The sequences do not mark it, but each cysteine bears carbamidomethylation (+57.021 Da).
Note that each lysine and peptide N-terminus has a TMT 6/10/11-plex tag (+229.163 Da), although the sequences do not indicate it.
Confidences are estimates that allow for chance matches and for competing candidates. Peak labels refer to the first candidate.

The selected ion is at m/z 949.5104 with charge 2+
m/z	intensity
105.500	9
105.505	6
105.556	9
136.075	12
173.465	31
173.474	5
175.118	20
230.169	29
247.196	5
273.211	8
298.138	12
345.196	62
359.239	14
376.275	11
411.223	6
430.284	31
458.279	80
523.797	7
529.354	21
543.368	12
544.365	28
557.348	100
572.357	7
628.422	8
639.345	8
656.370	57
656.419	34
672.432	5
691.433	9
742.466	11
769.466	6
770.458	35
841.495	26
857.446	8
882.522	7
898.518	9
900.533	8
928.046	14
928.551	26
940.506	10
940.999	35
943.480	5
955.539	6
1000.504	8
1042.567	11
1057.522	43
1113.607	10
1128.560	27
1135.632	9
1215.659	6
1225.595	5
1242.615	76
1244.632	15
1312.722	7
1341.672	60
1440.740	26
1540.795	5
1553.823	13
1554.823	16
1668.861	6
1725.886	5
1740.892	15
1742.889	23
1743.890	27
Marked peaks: 175.118 y1 +R; 359.239 y3 +LA; 656.370 y6 +PAE; 943.480 y9 +SAE; 1000.504 y10 +G; 1057.522 y11 +G; 1128.560 y12 +A; 1341.672 y14 +VN; 1440.740 y15 +V; 1553.823 y16 +L; 345.196 b1 +D; 458.279 b2 +L; 557.348 b3 +V; 656.419 b4 +V; 770.458 b5 +N; 841.495 b6 +A; 898.518 b7 +G; 955.539 b8 +G; 1042.567 b9 +S; 1113.607 b10 +A; 639.345 y6-NH3; 430.284 a2; 529.354 a3; 628.422 a4; 742.466 a5; 940.506 precursor-H2O²⁺; 940.999 precursor-NH3²⁺; 298.138 int(AEP); 411.223 int(PAEL); 230.169 tag ion; 1554.823 y16+i
Proposed peptide: DLVVNAGGSAEPAELAR
ID confidence: 0.99
Other possibilities: none
PTMs: only the fixed ones
Calculated monoisotopic mass: 1897.0108 Da
Mass error: -2.4 ppm
Backbone bonds with an ion: 13 of 16
From protein: Putative SCP160 protein (CTHT_0044100, G0S906)
Position in protein: 958-974
Taxon: Chaetomium thermophilum
Measured neutral mass: 1897.006 Da
Order taken from the database: P12-E14, L15-A16

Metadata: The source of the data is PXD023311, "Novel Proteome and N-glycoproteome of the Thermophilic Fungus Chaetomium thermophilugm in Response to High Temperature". Sample organism: Thermochaetoides thermophila. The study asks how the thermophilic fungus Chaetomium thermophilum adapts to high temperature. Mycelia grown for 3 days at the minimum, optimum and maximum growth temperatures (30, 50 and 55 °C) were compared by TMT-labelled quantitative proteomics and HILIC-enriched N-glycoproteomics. Sample details: strain: CGMCC 3.17990; material: mycelium; medium: CCM medium; time: 3 days growth; temperature: 30, 50 and 55 °C mixed in one TMT set; fraction: 8. Protease for the digest: trypsin. Data were collected with HCD fragmentation on Q Exactive Plus.